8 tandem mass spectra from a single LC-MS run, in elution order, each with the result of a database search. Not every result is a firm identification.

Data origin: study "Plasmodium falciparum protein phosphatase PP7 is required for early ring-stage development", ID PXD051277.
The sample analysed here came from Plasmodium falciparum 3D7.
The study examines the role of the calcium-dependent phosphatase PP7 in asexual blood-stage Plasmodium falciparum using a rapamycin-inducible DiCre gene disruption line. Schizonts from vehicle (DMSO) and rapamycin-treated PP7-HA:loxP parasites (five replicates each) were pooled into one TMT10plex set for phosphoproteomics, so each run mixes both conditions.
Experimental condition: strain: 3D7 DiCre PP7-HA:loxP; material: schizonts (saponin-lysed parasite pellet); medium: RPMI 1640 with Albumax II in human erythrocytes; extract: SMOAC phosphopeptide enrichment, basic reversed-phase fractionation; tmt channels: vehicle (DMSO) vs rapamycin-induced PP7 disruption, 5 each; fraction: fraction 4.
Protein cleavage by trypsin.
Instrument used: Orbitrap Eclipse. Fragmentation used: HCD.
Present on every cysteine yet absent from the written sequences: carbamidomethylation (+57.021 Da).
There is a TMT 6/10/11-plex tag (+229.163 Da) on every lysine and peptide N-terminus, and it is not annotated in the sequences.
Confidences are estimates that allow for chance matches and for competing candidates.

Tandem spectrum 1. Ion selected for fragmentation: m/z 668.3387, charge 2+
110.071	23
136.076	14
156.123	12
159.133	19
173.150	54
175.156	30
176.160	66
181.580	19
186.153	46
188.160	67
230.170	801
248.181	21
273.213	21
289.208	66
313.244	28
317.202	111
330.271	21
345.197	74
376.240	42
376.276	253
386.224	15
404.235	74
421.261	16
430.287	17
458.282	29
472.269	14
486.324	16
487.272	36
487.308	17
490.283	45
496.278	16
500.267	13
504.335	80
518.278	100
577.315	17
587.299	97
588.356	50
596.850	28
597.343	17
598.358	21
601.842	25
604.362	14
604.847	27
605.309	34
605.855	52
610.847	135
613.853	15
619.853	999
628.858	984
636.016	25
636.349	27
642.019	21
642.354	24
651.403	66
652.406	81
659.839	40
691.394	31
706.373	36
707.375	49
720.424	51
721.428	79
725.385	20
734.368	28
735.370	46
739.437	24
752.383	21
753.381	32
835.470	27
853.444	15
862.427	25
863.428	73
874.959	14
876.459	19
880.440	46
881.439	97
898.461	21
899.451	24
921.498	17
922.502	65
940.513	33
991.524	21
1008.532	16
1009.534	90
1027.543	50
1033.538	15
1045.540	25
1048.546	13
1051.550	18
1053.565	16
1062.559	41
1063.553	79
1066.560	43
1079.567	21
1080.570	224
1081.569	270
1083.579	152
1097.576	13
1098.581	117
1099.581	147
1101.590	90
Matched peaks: y1 376.276 | y2 504.335 | y3 651.403 | b1 317.202 | b2 404.235 | b3 518.278 | y2-H2O 486.324 | y2-NH3 487.308 | y4-H3PO4 720.424 | y6-H3PO4 921.498 | b2-H2O 386.224 | b3-H2O 500.267 | b4-H3PO4 587.299 | b5-H3PO4 734.368 | b6-H3PO4 862.427 | a1 289.208 | a2 376.240 | a3 490.283 | intact tag 230.170
Possible identities:
1. SSNS[+79.9663]FQK, high
Formula: C49[13C]8H93N12[15N]2O20P
Error: -0.7 ppm
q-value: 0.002

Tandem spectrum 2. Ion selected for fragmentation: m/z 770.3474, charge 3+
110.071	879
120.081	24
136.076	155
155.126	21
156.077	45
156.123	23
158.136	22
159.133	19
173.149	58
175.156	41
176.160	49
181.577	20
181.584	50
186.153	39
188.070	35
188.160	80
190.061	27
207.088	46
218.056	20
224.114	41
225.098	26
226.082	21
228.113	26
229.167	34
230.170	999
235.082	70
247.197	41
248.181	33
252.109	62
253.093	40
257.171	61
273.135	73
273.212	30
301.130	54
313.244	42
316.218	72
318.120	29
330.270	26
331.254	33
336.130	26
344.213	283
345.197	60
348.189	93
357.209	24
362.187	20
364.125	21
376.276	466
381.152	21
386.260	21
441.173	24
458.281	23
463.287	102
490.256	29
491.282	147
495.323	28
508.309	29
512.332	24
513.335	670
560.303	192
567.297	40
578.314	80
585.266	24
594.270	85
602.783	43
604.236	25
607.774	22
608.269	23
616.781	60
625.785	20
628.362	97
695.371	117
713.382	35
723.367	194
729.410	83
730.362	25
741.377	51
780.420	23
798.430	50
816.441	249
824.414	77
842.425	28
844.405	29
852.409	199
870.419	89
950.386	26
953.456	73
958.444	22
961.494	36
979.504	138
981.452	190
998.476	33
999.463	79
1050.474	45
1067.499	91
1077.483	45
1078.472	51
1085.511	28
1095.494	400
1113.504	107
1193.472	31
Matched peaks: y1 376.276 | y2 513.335 | y2++ 257.171 | y3 628.362 | y4 729.410 | y5 816.441 | y6 979.504 | y6++ 490.256 | b1 344.213 | b2 491.282 | b5 950.386 | b7 1193.472 | y2-H2O 495.323 | y5-H2O 798.430 | y6-H2O 961.494 | b3-H3PO4 560.303 | b4-H3PO4 723.367 | b5-H3PO4 852.409 | b6-H3PO4 981.452 | b7-H3PO4 1095.494 | b8-H3PO4++ 616.781 | a1 316.218 | a2 463.287 | int(NH-CO) 224.114 | int(DH-CO) 225.098 | int(NH) 252.109 | int(DH) 253.093 | int(HY-CO) 273.135 | int(HY) 301.130 | int(ENH) 381.152 | int(STDH) 441.173 | imm(H) 110.071 | imm(F) 120.081 | imm(Y) 136.076 | intact tag 230.170
Possible identities:
1. NFS[+79.9663]YEENHYSTDHK, very high
Formula: C93[13C]8H144N23[15N]2O35P
Error: +0.0 ppm

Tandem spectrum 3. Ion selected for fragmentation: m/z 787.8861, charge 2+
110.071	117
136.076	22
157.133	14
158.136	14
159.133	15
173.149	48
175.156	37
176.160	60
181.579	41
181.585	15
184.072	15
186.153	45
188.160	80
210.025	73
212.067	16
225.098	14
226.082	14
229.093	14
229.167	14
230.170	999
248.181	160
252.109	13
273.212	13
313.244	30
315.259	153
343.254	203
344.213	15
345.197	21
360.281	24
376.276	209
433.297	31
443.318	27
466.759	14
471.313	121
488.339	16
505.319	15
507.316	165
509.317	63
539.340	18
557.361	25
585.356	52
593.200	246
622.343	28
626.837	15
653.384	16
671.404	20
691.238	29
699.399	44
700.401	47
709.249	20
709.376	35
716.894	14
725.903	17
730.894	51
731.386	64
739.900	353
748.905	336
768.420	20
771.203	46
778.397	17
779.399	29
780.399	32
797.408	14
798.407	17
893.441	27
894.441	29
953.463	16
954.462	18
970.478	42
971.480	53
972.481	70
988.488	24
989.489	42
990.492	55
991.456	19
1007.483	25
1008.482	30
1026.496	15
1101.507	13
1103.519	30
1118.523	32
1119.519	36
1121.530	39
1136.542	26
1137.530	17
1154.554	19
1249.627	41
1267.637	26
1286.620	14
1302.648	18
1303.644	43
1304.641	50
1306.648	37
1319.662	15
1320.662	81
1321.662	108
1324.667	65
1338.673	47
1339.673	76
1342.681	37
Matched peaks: y1 376.276 | y2 507.316 | y3 622.343 | y4 709.376 | b1 343.254 | b2 471.313 | b3 585.356 | b4 699.399 | y5-H3PO4 778.397 | b5-H3PO4 768.420 | b7-H3PO4 970.478 | a1 315.259 | a2 443.318 | a3 557.361 | a4 671.404 | intact tag 230.170
Possible identities:
1. LQNNS[+79.9663]SDMK, high
Formula: C56[13C]8H110N15[15N]2O24PS
Error: -0.0 ppm
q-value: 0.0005

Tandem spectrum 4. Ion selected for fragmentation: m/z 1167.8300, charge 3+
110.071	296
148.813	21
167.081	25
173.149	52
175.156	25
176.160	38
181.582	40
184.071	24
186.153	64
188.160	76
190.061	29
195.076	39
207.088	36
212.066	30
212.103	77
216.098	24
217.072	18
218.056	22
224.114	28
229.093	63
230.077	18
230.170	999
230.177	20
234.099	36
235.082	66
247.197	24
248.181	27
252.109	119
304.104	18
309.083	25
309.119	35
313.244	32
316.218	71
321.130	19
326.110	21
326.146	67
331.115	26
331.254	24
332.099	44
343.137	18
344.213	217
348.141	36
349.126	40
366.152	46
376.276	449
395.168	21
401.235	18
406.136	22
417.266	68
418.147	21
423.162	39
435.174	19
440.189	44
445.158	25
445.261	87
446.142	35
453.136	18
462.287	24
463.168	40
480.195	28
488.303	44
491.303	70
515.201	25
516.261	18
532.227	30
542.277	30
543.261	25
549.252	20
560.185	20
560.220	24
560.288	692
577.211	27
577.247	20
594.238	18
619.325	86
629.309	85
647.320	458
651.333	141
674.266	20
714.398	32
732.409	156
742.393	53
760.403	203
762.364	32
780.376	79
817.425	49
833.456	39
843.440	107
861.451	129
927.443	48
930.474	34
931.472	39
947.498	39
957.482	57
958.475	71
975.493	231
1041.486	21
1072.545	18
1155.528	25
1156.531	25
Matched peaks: y1 376.276 | y2 491.303 | y3 651.333 | y4 780.376 | y5 927.443 | y6 1041.486 | y7 1155.528 | b1 344.213 | b2 445.261 | b3 560.288 | b4 647.320 | b5 760.403 | b6 861.451 | b7 975.493 | b8 1072.545 | y4-H2O 762.364 | b3-H2O 542.277 | b3-NH3 543.261 | b4-H2O 629.309 | b5-H2O 742.393 | b6-H2O 843.440 | b7-H2O 957.482 | b7-NH3 958.475 | a1 316.218 | a2 417.266 | a4 619.325 | a5 732.409 | a6 833.456 | a7 947.498 | int(NP) 212.103 | int(TN) 216.098 | int(NH-CO) 224.114 | int(NN) 229.093 | int(DN) 230.077 | int(NH) 252.109 | int(NPN) 326.146 | int(NNN) 343.137 | int(NNH) 366.152 | int(NPNN) 440.189 | int(NNNH) 480.195 | int(PNNNH) 577.247 | imm(H) 110.071 | intact tag 230.170 | y7 iso1 1156.531
Possible identities:
1. NTDSITNPNNNHNNNNS[+79.9663]GDNNFECDK, very high
Formula: C130[13C]8H212N43[15N]2O58PS
Error: -0.2 ppm
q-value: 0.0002

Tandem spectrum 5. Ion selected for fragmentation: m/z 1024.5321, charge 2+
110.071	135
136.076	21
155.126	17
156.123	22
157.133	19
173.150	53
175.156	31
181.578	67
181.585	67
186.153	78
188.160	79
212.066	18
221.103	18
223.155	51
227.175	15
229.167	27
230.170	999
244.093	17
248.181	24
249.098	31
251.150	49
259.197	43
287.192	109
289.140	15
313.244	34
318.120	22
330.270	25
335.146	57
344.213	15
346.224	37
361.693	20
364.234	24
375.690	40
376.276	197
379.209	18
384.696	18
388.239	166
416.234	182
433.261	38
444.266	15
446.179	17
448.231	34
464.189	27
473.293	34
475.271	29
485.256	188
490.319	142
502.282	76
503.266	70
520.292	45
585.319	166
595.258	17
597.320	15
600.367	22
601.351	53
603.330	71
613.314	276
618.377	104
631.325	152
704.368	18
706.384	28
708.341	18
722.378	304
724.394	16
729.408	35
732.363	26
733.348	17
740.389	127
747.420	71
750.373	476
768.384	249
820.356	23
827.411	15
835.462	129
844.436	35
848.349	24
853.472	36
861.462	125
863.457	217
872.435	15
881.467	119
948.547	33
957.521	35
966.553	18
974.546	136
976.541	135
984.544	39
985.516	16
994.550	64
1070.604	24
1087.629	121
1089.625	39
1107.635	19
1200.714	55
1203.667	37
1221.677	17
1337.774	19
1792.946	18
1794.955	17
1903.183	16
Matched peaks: y1 376.276 | y2 490.319 | y3 618.377 | y4 747.420 | y5 861.462 | y6 974.546 | y7 1087.629 | y8 1200.714 | y9 1337.774 | b1 287.192 | b2 416.234 | b5 848.349 | y2-NH3 473.293 | y3-H2O 600.367 | y3-NH3 601.351 | y4-H2O 729.408 | y5-NH3 844.436 | y6-NH3 957.521 | y7-NH3 1070.604 | y12-H2O++ 872.435 | b3-H3PO4 485.256 | b4-H3PO4 613.314 | b5-H3PO4 750.373 | b6-H3PO4 863.457 | b7-H3PO4 976.541 | b8-H3PO4 1089.625 | b9-H3PO4 1203.667 | a1 259.197 | a2 388.239 | a5 820.356 | int(HI-CO) 223.155 | int(II) 227.175 | int(NE) 244.093 | int(HI) 251.150 | int(HII) 364.234 | int(QHI) 379.209 | imm(H) 110.071 | intact tag 230.170
Possible identities:
1. GES[+79.9663]QHIILNEQNK, very high
Formula: C79[13C]8H145N22[15N]2O30P
Error: -0.4 ppm
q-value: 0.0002

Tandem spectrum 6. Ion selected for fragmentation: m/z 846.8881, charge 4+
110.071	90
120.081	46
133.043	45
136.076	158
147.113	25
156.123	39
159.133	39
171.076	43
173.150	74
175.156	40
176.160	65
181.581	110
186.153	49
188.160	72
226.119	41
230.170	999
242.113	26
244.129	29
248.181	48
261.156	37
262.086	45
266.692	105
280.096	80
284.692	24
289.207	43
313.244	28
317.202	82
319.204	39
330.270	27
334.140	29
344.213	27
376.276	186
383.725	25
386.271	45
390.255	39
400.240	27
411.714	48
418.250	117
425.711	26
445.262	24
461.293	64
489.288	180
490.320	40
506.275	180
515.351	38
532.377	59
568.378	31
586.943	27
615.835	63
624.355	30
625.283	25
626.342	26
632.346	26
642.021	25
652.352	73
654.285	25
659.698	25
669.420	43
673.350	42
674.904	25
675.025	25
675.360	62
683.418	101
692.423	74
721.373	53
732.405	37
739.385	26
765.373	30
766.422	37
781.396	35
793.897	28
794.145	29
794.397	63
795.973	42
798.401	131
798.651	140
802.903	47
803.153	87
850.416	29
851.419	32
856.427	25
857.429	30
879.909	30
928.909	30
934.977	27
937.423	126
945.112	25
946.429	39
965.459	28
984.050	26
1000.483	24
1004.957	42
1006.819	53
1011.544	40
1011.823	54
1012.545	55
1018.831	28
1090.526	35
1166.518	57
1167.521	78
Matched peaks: y1 376.276 | y2 532.377 | y2++ 266.692 | y6 1011.544 | y6++ 506.275 | b1 317.202 | b2 418.250 | b3 489.288 | b4 652.352 | b5 739.385 | y2-NH3 515.351 | b2-H2O 400.240 | b5-H2O 721.373 | b6-H2O 850.416 | b9-H3PO4 1166.518 | a1 289.207 | a2 390.255 | a3 461.293 | a4 624.355 | imm(Y) 136.076 | intact tag 230.170 | b9-H3PO4 iso1 1167.521
Possible identities:
1. STAYSENS[+79.9663]DIS[+79.9663]NNKEDYNSDRK, low
2. STAYS[+79.9663]ENSDIS[+79.9663]NNKEDYNSDRK, low

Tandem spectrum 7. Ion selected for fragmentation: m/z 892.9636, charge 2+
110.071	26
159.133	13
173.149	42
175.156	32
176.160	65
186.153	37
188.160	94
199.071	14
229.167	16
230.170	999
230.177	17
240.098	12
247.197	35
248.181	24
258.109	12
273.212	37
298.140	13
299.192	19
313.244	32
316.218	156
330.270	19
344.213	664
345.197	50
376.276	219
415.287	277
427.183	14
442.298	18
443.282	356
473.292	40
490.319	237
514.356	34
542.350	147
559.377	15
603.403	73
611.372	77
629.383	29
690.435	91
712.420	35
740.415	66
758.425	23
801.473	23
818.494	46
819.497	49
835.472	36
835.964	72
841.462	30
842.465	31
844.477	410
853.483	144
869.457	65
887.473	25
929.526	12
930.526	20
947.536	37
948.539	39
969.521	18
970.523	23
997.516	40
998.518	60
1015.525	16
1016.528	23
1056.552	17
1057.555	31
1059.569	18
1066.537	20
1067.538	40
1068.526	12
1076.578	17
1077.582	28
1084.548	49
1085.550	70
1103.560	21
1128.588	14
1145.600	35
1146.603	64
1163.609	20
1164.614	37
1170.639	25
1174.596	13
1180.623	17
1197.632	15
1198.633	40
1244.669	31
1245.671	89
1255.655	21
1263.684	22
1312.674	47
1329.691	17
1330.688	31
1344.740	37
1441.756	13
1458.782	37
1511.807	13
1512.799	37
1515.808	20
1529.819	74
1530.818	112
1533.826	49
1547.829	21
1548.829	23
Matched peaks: y1 376.276 | y2 490.319 | y3 603.403 | y4 690.435 | y5 818.494 | y6 947.536 | y7 1076.578 | b1 344.213 | b2 443.282 | b3 542.350 | y2-NH3 473.292 | y5-NH3 801.473 | y6-H2O 929.526 | y8-H3PO4 1145.600 | y9-H3PO4 1244.669 | b4-H3PO4 611.372 | b5-H3PO4 740.415 | b6-H3PO4 869.457 | b7-H3PO4 997.516 | b8-H3PO4 1084.548 | b9-H3PO4 1197.632 | a1 316.218 | a2 415.287 | a3 514.356 | int(EQ-H2O) 240.098 | int(EQ) 258.109 | intact tag 230.170 | y5 iso1 819.497 | y6 iso1 948.539
Possible identities:
1. NVVS[+79.9663]EEQSINK, very high
Formula: C67[13C]8H128N17[15N]2O28P
Error: +0.2 ppm
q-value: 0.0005

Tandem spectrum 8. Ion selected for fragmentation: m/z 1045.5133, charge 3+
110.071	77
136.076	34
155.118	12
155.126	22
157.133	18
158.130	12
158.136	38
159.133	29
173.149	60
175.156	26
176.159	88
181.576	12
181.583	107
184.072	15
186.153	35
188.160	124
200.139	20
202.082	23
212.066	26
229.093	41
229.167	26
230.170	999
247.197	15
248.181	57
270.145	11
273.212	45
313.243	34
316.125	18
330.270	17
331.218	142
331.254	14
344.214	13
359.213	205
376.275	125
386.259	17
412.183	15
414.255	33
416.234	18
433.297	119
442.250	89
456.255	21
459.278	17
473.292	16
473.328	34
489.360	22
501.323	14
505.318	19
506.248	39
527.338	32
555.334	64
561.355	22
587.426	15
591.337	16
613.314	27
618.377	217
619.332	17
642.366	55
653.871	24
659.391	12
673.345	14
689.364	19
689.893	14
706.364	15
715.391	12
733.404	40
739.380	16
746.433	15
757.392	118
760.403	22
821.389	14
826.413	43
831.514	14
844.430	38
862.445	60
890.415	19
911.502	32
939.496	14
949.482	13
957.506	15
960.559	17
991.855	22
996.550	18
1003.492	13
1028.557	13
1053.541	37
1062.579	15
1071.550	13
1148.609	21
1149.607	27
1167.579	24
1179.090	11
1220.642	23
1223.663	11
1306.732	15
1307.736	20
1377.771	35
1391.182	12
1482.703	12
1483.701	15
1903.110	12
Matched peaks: y1 376.275 | y2 433.297 | y3 561.355 | y4 618.377 | y5 733.404 | y6 862.445 | y8 1306.732 | y8++ 653.871 | y9 1377.771 | b1 359.213 | b2 506.248 | b3 619.332 | b4 706.364 | b5 821.389 | y5-H2O 715.391 | y6-H2O 844.430 | b2-CH4SO 442.250 | b3-CH4SO 555.334 | b4-CH4SO 642.366 | b5-CH4SO 757.392 | b6-H3PO4 890.415 | b7-H3PO4 1003.492 | a1 331.218 | a3 591.337 | int(NNS) 316.125 | int(SKED) 689.364 | intact tag 230.170 | y8 iso1 1307.736
Possible identities:
1. EM[+15.9949]LSDS[+79.9663]LNNSNNIASKEDGQGK, moderate
2. EM[+15.9949]LSDSLNNS[+79.9663]NNIASKEDGQGK, very low